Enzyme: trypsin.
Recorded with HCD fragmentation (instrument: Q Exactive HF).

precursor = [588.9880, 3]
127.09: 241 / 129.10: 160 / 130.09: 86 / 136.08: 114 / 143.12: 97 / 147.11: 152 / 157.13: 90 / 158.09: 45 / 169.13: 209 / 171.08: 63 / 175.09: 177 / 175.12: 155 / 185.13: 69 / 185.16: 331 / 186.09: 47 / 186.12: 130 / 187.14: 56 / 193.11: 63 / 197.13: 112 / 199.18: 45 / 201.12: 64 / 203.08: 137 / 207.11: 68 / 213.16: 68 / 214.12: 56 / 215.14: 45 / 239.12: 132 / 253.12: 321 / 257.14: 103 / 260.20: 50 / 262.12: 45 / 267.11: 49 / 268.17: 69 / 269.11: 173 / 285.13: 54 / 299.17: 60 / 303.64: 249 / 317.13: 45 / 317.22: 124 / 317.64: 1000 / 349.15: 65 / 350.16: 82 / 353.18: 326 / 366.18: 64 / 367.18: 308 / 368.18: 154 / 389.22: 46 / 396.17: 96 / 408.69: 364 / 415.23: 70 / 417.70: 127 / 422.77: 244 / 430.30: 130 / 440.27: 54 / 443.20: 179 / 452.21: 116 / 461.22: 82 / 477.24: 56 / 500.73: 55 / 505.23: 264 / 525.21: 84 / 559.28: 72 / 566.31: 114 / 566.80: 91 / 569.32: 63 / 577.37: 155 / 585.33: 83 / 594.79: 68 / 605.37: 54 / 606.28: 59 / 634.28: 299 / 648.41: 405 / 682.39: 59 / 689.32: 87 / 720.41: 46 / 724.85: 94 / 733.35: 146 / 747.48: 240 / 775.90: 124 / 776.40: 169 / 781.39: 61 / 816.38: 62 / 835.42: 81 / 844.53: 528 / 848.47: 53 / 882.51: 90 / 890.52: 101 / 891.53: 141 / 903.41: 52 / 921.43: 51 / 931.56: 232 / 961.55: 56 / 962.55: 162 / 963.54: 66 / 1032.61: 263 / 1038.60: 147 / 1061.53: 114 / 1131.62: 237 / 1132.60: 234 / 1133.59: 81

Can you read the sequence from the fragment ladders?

From precursor m/z 588.9880 and charge 3+, the neutral mass comes to 1763.942 Da.

y ladder (C-terminus first), start = water + proton (19.018):
y1 147.11: +128.09 = K
y2 260.20: +113.09 = L/I
y3 317.22: +57.02 = G
y4 430.30: +113.08 = L/I
y5 577.37: +147.07 = F
y6 648.41: +71.04 = A
y7 747.48: +99.07 = V
y8 844.53: +97.05 = P
y9 931.56: +87.03 = S
y10 1032.61: +101.05 = T
Remaining mass between the last y ion and MH+: 732.34 = a gap of unknown composition

Reading from the N-terminal end, the b series starts at a proton (1.007):
b2 269.11: +268.10 = a gap (could be H + M, in either order)
b3 368.18: +99.07 = V
b4 505.23: +137.05 = H
b5 634.28: +129.05 = E
b6 733.35: +99.07 = V
b8 921.43: +188.08 = a gap (could be G + M, or S + T, in either order)

What the steps support is [268.10 Da]VHEVTSPVAFLGLK; they leave the rest open. L stands for leucine or isoleucine, which have the same mass.

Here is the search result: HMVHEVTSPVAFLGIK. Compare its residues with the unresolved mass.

The gap of 268.10 is HM, calculated 268.099.
Calculated mass 1763.939 Da; observed 1763.942 Da.

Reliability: almost certain, 99%
Peak assignments:
ion	m/z
y1-H2O	129.10
y1-NH3	130.09
y1	147.11
internal PV-CO	169.13
internal PV	197.13
internal VT	201.12
b4^2+	253.12
y2	260.20
internal HE	267.11
internal PVA	268.17
b2	269.11
y3	317.22
b5^2+	317.64
b3-H2O	350.16
internal VHE	366.18
b6^2+	367.18
b3	368.18
internal AFLG	389.22
b7-H2O^2+	408.69
internal PVAF	415.23
b7^2+	417.70
y8^2+	422.77
y4	430.30
b8-H2O^2+	452.21
b8^2+	461.22
a4	477.24
b9-H2O^2+	500.73
b4	505.23
b10^2+	559.28
y5	577.37
b11^2+	594.79
a5	606.28
b5	634.28
y6	648.41
b6	733.35
y7	747.48
b7-H2O	816.38
y8	844.53
b8-H2O	903.41
b8	921.43
y9	931.56
y10	1032.61